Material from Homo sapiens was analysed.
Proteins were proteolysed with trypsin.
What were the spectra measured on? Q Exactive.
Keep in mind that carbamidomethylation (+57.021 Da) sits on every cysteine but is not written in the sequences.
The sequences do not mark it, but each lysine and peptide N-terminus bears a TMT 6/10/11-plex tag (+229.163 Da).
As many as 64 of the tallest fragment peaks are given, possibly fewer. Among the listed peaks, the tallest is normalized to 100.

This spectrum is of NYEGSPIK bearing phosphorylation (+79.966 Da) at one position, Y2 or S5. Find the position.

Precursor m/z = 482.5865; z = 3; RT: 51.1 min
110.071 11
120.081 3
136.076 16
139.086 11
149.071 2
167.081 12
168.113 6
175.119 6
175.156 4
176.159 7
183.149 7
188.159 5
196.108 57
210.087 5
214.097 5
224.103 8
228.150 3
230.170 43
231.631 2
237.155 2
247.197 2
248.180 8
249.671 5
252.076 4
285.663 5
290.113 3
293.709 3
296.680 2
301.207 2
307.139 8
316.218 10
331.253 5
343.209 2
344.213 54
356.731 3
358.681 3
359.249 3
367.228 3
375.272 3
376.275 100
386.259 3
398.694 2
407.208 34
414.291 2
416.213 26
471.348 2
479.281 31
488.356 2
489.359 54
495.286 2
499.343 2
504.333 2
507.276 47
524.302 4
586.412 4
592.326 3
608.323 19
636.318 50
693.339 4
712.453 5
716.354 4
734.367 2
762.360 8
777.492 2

It is on S5, making the peptide NYEGS[Phospho]PIK. The ion evidence from b2+ at 507.276, b3+ at 636.318 and b4+ at 693.339 matches a modified S5 and not a modification on Y2.

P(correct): 99%
Fragment matches: {"y1+": 376.28, "y2+": 489.36, "b1+": 344.21, "b3+": 636.32, "b2+": 507.28, "cleaved tag": 230.17, "a2+": 479.28, "a3+": 608.32, "immonium Y": 136.08, "a1+": 316.22, "b5-H3PO4+": 762.36, "y5-H3PO4+": 712.45, "b4+": 693.34, "y3+": 586.41, "y1-NH3+": 359.25, "y5-H3PO4++": 356.73, "y3++": 293.71, "y2-H2O+": 471.35}